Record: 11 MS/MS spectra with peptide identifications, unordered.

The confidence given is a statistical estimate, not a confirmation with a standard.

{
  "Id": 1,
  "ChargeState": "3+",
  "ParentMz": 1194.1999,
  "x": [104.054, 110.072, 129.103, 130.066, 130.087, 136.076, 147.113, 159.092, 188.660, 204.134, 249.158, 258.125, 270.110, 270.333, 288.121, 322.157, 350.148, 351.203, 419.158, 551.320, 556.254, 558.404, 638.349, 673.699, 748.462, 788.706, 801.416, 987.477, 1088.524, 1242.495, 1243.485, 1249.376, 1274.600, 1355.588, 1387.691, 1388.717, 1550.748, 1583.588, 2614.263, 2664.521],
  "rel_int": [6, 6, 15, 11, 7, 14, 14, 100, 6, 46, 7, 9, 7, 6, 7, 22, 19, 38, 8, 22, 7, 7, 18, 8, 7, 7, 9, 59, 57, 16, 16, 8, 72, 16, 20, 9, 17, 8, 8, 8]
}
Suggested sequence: EAFAHPEETDDLATDMAWYLWTGEYSSLFGK (prob. 90%)
Mods: none
Molecular formula: C164H226N36O53S
Calculated monoisotopic mass: 3579.5817 Da
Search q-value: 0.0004
From protein: Fructose-1,6-bisphosphatase class 3 (fbp, Q45597)
Neutral mass: 3579.578 Da
Residues the ladder does not order: E1-H5, P6-D11, A13-W18, G23-E24, S27-L28
Fragment assignments: 104.054 (immonium M) | 110.072 (immonium H) | 129.103 (y1-H2O) | 130.087 (y1-NH3) | 136.076 (immonium Y) | 147.113 (y1) | 159.092 (immonium W) | 204.134 (y2) | 258.125 (int. AW) | 270.110 (int. ATD-H2O) | 288.121 (int. ATD) | 322.157 (int. WY-CO) | 350.148 (int. WY) | 351.203 (y3) | 419.158 (int. ATDM) | 551.320 (y5) | 556.254 (b5) | 638.349 (y6) | 801.416 (y7) | 987.477 (y9) | 1088.524 (y10) | 1242.495 (b11) | 1274.600 (y11) | 1355.588 (b12) | 1387.691 (y12) | 1550.748 (y13)

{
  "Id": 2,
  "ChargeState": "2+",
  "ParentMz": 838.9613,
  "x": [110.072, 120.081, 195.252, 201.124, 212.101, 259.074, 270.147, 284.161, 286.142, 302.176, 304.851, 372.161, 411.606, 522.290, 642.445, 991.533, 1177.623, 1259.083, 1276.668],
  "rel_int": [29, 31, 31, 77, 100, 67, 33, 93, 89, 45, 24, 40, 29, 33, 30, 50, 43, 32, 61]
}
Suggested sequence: LSTVVDADQLLFVEK (prob. 90%)
Mods: none
Molecular formula: C76H125N17O25
Calculated monoisotopic mass: 1675.9033 Da
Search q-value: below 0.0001
From protein: Multidrug resistance ABC transporter ATP-binding/permease protein BmrA (bmrA, O06967)
Neutral mass: 1675.908 Da
Residues the ladder does not order: L1-S2, D6-A7, D8-L11, F12-K15
Fragment assignments: 120.081 (immonium F) | 201.124 (b2) | 284.161 (b3-H2O) | 286.142 (int. VDA) | 302.176 (b3) | 522.290 (y4) | 991.533 (y8) | 1177.623 (y10) | 1276.668 (y11)

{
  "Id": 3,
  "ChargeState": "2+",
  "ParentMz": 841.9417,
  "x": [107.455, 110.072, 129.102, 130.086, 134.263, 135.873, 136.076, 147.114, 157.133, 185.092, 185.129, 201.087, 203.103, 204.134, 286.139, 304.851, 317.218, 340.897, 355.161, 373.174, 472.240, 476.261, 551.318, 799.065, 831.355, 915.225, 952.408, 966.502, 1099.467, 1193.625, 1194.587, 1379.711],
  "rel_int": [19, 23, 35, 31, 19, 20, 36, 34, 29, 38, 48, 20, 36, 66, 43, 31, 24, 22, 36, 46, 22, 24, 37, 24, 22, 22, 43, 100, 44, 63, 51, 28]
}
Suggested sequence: TTTSVNLGAC[+71.0371]LAYIGK (prob. 90%)
From protein: Sporulation initiation inhibitor protein Soj (soj, P37522)
Neutral mass: 1681.869 Da
Fragment assignments: 129.102 (y1-H2O) | 130.086 (y1-NH3) | 136.076 (immonium Y) | 147.114 (y1) | 157.133 (int. LA-CO) | 185.092 (b2-H2O) | 185.129 (int. LA) | 203.103 (b2) | 204.134 (y2) | 286.139 (b3-H2O) | 317.218 (y3) | 373.174 (b4-H2O) | 472.240 (b5-H2O) | 551.318 (y5) | 966.502 (y9) | 1193.625 (y11) | 1379.711 (y13)

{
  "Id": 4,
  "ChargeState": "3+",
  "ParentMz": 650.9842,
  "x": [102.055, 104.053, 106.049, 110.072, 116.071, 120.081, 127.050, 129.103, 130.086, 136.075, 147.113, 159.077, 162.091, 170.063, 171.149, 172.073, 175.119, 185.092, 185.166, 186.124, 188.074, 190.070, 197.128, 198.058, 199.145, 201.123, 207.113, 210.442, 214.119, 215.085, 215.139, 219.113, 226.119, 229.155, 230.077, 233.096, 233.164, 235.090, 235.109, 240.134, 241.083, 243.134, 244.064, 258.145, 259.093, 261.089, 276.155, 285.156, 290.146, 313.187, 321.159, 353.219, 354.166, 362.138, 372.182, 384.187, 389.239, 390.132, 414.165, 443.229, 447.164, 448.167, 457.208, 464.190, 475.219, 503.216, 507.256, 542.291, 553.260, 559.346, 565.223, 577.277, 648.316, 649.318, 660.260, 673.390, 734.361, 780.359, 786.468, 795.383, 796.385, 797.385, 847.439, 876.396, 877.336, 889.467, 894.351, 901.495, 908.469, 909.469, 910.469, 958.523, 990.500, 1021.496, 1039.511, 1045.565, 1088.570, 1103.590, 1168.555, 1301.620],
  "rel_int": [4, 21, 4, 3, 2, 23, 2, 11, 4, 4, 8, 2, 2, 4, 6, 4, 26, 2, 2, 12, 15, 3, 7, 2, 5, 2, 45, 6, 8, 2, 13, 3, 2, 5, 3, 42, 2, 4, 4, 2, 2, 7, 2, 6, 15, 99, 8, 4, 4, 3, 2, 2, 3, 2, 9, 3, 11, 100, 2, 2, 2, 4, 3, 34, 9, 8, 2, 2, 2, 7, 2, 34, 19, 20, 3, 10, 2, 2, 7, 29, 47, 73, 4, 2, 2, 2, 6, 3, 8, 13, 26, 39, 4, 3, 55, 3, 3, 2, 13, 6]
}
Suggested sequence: SFNDTTGNGVGDLNGIIEK (prob. 99%)
Mods: none
Molecular formula: C82H131N23O32
Calculated monoisotopic mass: 1949.9330 Da
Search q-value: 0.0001
From protein: Trehalose-6-phosphate hydrolase (treA, P39795)
Neutral mass: 1949.931 Da
Residues the ladder does not order: S1-F2, N3-T5, T6-G9, G15-I16
Fragment assignments: 102.055 (immonium E) | 120.081 (immonium F) | 129.103 (y1-H2O) | 130.086 (y1-NH3) | 147.113 (y1) | 207.113 (a2) | 235.109 (b2) | 258.145 (y2-H2O) | 276.155 (y2) | 321.159 (a3) | 389.239 (y3) | 559.346 (y5) | 565.223 (b5) | 673.390 (y6) | 786.468 (y7) | 877.336 (b9-NH3) | 894.351 (b9) | 901.495 (y8) | 958.523 (y9)

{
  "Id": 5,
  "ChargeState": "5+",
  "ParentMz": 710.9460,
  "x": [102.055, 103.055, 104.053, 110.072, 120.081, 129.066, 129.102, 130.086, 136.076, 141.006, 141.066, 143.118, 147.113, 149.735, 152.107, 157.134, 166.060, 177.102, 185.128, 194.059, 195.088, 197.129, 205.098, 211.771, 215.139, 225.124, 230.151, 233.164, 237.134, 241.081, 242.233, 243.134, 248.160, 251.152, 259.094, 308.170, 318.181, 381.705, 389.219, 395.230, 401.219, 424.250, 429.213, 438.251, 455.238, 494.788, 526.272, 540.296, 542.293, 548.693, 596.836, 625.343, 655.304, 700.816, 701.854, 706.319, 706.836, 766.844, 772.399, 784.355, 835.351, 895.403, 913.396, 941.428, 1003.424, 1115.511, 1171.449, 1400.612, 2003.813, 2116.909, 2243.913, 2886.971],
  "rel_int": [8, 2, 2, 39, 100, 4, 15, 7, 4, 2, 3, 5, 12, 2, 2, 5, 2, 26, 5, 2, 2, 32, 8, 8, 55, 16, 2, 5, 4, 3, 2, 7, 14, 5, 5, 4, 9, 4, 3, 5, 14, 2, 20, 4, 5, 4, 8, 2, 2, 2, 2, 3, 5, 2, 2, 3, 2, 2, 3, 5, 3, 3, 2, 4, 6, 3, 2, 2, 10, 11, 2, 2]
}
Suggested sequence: ELGFLAVHGFLHLLGYDHMTKEEEEEMFTK (prob. 90%)
Mods: none
Molecular formula: C162H240N38O48S2
Calculated monoisotopic mass: 3549.6949 Da
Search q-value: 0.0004
From protein: Endoribonuclease YbeY (ybeY, P46347)
Neutral mass: 3549.694 Da
Residues the ladder does not order: E1-L2, G3-H8, G9-H12, G15-M19, T20-E23
Fragment assignments: 102.055 (a1) | 104.053 (immonium M) | 110.072 (immonium H) | 120.081 (immonium F) | 129.102 (y1-H2O) | 130.086 (y1-NH3) | 136.076 (immonium Y) | 147.113 (y1) | 157.134 (int. LA-CO) | 177.102 (int. GF-CO) | 185.128 (int. LA) | 195.088 (int. HG) | 205.098 (int. GF) | 215.139 (a2) | 225.124 (b2-H2O) | 230.151 (y2-H2O) | 237.134 (int. VH) | 241.081 (int. EE-H2O) | 243.134 (b2) | 248.160 (y2) | 251.152 (int. LH) | 259.094 (int. EE) | 308.170 (int. AVH) | 318.181 (int. LGF) | 389.219 (int. GFLA) | 395.230 (y3) | 429.213 (b4-H2O) | 455.238 (int. HGFL) | 526.272 (y4) | 542.293 (b5-H2O) | 655.304 (y5) | 700.816 (y11^2+) | 706.319 (y17^3+) | 784.355 (y6) | 895.403 (y22^3+) | 913.396 (y7) | 1115.511 (y18^2+) | 1400.612 (y11) | 2003.813 (y16) | 2116.909 (y17)

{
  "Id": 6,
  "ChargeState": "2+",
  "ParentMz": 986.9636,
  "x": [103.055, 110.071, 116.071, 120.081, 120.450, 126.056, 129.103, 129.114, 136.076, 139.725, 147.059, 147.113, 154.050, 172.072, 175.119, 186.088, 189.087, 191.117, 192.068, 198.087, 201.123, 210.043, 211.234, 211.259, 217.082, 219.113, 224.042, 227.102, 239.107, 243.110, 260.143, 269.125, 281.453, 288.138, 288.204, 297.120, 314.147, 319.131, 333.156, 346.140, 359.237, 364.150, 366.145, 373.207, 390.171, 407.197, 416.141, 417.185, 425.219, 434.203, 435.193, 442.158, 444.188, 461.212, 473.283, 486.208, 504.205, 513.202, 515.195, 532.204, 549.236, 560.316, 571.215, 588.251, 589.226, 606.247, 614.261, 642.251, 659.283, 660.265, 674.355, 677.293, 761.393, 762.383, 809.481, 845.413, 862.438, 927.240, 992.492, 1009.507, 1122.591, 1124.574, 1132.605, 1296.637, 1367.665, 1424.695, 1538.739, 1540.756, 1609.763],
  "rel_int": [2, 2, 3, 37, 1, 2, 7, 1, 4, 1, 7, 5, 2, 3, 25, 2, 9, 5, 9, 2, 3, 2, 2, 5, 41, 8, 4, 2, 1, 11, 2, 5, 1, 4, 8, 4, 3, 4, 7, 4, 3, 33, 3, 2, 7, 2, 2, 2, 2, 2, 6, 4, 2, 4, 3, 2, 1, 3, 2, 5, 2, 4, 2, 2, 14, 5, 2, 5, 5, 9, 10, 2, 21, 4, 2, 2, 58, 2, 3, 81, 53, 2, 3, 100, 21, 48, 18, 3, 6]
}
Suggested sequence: SEFANGAC[+71.0371]LFTSNSNAIR (prob. 90%)
From protein: Malonate-semialdehyde dehydrogenase (iolA, P42412)
Neutral mass: 1971.913 Da
Fragment assignments: 120.081 (immonium F) | 129.114 (immonium R) | 172.072 (int. NG) | 175.119 (y1) | 186.088 (int. AN) | 189.087 (a2) | 191.117 (int. FA-CO) | 217.082 (b2) | 219.113 (int. FA) | 243.110 (int. ANG) | 260.143 (int. C[+71.0371]L-CO) | 288.138 (int. C[+71.0371]L) | 288.204 (y2) | 314.147 (int. ANGA) | 333.156 (int. FAN) | 346.140 (b3-H2O) | 359.237 (y3) | 364.150 (b3) | 435.193 (b4) | 473.283 (y4) | 532.204 (b5-NH3) | 549.236 (b5) | 560.316 (y5) | 589.226 (b6-NH3) | 606.247 (b6) | 659.283 (b7-H2O) | 660.265 (b7-NH3) | 674.355 (y6) | 677.293 (b7) | 761.393 (y7) | 845.413 (y8-NH3) | 862.438 (y8) | 992.492 (y9-NH3) | 1009.507 (y9) | 1122.591 (y10) | 1296.637 (y11) | 1367.665 (y12) | 1424.695 (y13) | 1538.739 (y14) | 1609.763 (y15)

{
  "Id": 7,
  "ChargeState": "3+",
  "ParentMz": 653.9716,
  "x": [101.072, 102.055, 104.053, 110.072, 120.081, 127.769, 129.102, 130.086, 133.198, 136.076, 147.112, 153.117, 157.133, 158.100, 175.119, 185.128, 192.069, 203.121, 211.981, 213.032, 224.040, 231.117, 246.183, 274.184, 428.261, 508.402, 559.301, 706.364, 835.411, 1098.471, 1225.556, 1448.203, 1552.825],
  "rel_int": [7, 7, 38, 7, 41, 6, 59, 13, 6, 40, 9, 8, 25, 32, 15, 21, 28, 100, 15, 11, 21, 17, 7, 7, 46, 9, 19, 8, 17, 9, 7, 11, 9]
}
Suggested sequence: MVETFKEEMEFMGPVR (prob. 90%)
Mods: none
Molecular formula: C86H134N20O26S3
Calculated monoisotopic mass: 1958.8940 Da
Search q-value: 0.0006
From protein: Flagellar motor switch protein FliG (fliG, P23448)
Neutral mass: 1958.893 Da
Residues the ladder does not order: M1-V2, E3-M9, G13-P14
Fragment assignments: 102.055 (immonium E) | 104.053 (immonium M) | 120.081 (immonium F) | 175.119 (y1) | 203.121 (a2) | 231.117 (b2) | 274.184 (y2) | 428.261 (y4) | 559.301 (y5) | 706.364 (y6) | 835.411 (y7)

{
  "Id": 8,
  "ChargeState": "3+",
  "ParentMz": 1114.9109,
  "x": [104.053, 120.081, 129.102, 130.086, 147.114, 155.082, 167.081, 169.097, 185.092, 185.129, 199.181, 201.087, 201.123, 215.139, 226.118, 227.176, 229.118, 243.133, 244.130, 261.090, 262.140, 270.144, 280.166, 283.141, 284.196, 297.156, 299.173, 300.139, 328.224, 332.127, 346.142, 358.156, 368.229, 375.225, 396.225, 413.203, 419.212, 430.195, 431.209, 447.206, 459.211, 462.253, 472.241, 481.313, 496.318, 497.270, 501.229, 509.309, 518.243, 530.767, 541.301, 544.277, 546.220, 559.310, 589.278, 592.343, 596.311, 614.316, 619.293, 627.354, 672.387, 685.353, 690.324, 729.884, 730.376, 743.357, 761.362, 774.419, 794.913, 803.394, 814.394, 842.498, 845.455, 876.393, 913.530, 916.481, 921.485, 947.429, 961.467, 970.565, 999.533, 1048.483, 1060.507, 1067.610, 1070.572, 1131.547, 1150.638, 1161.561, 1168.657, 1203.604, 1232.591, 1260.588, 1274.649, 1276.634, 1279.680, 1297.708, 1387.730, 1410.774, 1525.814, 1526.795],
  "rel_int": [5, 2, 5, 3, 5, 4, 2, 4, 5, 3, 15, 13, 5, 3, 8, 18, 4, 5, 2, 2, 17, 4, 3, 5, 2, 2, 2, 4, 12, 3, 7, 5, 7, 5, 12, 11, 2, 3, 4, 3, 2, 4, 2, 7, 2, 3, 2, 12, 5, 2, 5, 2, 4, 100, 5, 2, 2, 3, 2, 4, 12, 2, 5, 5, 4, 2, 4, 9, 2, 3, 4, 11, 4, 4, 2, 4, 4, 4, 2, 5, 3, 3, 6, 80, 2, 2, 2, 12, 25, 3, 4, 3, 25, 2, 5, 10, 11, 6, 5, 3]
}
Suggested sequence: IITPAMFAATADAIAEMVDLETPGAGLLPSIDK (prob. 99%)
Mods: none
Molecular formula: C149H244N34O48S2
Calculated monoisotopic mass: 3341.7139 Da
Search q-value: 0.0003
From protein: NAD-dependent malic enzyme 2 (maeA, P45868)
Neutral mass: 3341.711 Da
Residues the ladder does not order: P4-A5, T10-D12, A15-V18, G26-L27
Fragment assignments: 104.053 (immonium M) | 120.081 (immonium F) | 129.102 (y1-H2O) | 130.086 (y1-NH3) | 147.114 (y1) | 155.082 (int. PG) | 167.081 (int. PS-H2O) | 169.097 (int. PA) | 185.092 (int. PS) | 185.129 (int. AI) | 199.181 (a2) | 201.087 (int. AE) | 201.123 (int. SI) | 215.139 (int. IT) | 226.118 (int. PGA) | 227.176 (b2) | 229.118 (int. DL) | 243.133 (int. LE) | 244.130 (y2-H2O) | 261.090 (int. EM) | 262.140 (y2) | 270.144 (int. TPA) | 283.141 (int. PGAG) | 284.196 (int. GLL) | 299.173 (int. GAGL) | 300.139 (int. PAM) | 328.224 (b3) | 332.127 (int. AEM) | 346.142 (int. MVD) | 375.225 (y3) | 396.225 (int. PGAGL) | 413.203 (int. PSID) | 447.206 (int. PAMF) | 459.211 (int. DLET) | 462.253 (y4) | 496.318 (b5) | 509.309 (int. PGAGLL) | 518.243 (int. PAMFA) | 541.301 (y5-H2O) | 559.310 (y5) | 589.278 (int. PAMFAA) | 627.354 (b6) | 672.387 (y6) | 774.419 (b7) | 842.498 (y8) | 845.455 (b8) | 913.530 (y9) | 916.481 (b9) | 970.565 (y10) | 999.533 (b10-H2O) | 1067.610 (y11) | 1070.572 (y21^2+) | 1150.638 (y12-H2O) | 1168.657 (y12) | 1203.604 (b12) | 1274.649 (b13) | 1276.634 (y26-NH3^2+) | 1279.680 (y13-H2O) | 1297.708 (y13) | 1387.730 (b14) | 1410.774 (y14) | 1525.814 (y15)

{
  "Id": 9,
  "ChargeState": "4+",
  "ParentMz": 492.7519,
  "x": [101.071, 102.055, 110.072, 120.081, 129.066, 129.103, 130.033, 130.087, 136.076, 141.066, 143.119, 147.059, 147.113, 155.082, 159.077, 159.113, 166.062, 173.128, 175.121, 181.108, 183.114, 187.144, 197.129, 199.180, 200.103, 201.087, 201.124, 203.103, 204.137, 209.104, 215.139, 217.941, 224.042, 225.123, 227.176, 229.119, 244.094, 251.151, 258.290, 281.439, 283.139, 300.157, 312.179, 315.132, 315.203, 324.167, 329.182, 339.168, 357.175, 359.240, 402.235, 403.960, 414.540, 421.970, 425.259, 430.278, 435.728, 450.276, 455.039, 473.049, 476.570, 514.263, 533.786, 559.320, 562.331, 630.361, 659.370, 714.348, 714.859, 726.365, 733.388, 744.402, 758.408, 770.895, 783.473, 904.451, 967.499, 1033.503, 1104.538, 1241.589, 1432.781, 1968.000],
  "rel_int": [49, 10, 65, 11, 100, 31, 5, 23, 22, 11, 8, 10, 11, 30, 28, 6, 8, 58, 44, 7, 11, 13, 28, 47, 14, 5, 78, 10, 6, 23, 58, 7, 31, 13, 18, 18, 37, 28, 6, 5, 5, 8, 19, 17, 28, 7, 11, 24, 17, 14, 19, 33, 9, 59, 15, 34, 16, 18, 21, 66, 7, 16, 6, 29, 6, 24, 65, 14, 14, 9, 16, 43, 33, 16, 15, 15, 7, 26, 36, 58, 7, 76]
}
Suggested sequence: AGADILSVHAEAC[+71.0371]PHLHR (prob. 90%)
From protein: Ribulose-phosphate 3-epimerase (rpe, O34557)
Neutral mass: 1966.978 Da
Fragment assignments: 101.071 (a2) | 102.055 (immonium E) | 110.072 (immonium H) | 129.066 (b2) | 175.121 (y1) | 200.103 (b3) | 244.094 (int. GAD) | 300.157 (int. ADI) | 312.179 (y2) | 315.132 (b4) | 324.167 (int. SVH) | 357.175 (int. GADI) | 414.540 (y10^3+) | 425.259 (y3) | 476.570 (y12^3+) | 514.263 (y13^3+) | 562.331 (y4) | 659.370 (y5) | 714.348 (y12^2+) | 770.895 (y13^2+) | 904.451 (y7) | 1033.503 (y8) | 1104.538 (y9) | 1241.589 (y10) | 1968.000 (parent)

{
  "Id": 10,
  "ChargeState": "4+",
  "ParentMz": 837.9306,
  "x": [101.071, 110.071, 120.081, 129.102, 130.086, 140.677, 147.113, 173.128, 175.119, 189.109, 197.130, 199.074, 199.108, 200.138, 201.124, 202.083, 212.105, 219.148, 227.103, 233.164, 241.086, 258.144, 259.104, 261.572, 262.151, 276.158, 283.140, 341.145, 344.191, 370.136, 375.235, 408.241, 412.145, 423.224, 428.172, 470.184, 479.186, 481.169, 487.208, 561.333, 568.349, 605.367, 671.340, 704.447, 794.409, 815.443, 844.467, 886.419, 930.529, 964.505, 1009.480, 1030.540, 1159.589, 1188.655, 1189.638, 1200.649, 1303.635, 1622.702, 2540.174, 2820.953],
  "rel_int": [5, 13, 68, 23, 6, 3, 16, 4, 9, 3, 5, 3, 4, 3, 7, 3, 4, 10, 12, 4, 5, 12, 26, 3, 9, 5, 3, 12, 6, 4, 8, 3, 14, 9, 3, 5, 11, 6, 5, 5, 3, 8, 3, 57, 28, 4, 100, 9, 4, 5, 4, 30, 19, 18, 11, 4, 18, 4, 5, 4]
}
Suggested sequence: ILQHLVPENSSLFVGNSM(ox)PIRDVDTFFEK (prob. 90%)
Mods: oxidation on M18
Molecular formula: C151H234N38O46S
Calculated monoisotopic mass: 3347.6860 Da
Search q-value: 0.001
From protein: 2-succinyl-5-enolpyruvyl-6-hydroxy-3-cyclohexene-1-carboxylate synthase (menD, P23970)
Neutral mass: 3347.693 Da
Residues the ladder does not order: I1-L5, P7-E8, N9-L12, F13-V14, G15-D24, T25-F26
Fragment assignments: 101.071 (immonium Q) | 110.071 (immonium H) | 120.081 (immonium F) | 129.102 (y1-H2O) | 130.086 (y1-NH3) | 147.113 (y1) | 258.144 (y2-H2O) | 259.104 (int. GNS) | 276.158 (y2) | 341.145 (int. PEN) | 423.224 (y3) | 605.367 (b5) | 671.340 (y5) | 704.447 (b6) | 886.419 (y15^2+) | 930.529 (b8) | 1009.480 (y17^2+) | 1200.649 (b11-H2O)

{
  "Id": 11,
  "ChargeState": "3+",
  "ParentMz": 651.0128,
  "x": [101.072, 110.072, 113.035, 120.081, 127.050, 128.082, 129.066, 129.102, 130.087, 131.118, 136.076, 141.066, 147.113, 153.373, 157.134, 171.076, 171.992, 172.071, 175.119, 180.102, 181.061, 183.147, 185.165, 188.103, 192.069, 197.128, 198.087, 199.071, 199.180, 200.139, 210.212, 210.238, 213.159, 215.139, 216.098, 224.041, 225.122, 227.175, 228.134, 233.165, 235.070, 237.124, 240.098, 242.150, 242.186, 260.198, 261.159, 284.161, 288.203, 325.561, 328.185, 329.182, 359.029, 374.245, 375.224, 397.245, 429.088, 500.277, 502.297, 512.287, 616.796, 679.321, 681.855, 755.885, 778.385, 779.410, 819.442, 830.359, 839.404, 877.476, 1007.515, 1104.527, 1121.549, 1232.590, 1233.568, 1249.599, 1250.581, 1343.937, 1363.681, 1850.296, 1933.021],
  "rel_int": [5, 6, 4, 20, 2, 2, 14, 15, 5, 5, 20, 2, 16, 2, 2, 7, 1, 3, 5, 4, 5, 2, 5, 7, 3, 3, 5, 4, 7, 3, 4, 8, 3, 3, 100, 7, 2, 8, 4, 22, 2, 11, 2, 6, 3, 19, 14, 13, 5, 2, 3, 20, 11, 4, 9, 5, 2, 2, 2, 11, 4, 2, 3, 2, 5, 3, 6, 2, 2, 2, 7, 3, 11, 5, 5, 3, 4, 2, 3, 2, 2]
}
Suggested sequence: TNILFLQNGMGHIHDLK (prob. 99%)
Mods: none
Molecular formula: C87H139N25O24S
Calculated monoisotopic mass: 1950.0146 Da
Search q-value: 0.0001
From protein: 2-dehydropantoate 2-reductase (panE, O34661)
Neutral mass: 1950.017 Da
Residues the ladder does not order: T1-N2, L4-F5, G9-M10, G11-I13
Fragment assignments: 101.072 (immonium Q) | 110.072 (immonium H) | 120.081 (immonium F) | 129.102 (y1-H2O) | 130.087 (y1-NH3) | 147.113 (y1) | 172.071 (int. NG) | 188.103 (a2) | 198.087 (b2-H2O) | 199.071 (b2-NH3) | 199.180 (int. IL-CO) | 200.139 (int. NI-CO) | 216.098 (b2) | 227.175 (int. IL) | 228.134 (int. NI) | 233.165 (int. LF-CO) | 242.150 (int. LQ) | 242.186 (y2-H2O) | 260.198 (y2) | 261.159 (int. LF) | 329.182 (b3) | 374.245 (int. ILF) | 375.224 (y3) | 512.287 (y4) | 616.796 (y11-NH3^2+) | 681.855 (y12^2+) | 819.442 (y7) | 1007.515 (y9) | 1104.527 (y10-NH3) | 1121.549 (y10) | 1232.590 (y11-NH3) | 1249.599 (y11)

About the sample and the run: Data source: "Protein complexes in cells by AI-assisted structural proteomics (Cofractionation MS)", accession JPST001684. The sample was taken from Bacillus subtilis subsp. subtilis str. 168. enzyme=trypsin. Acquired on Q Exactive.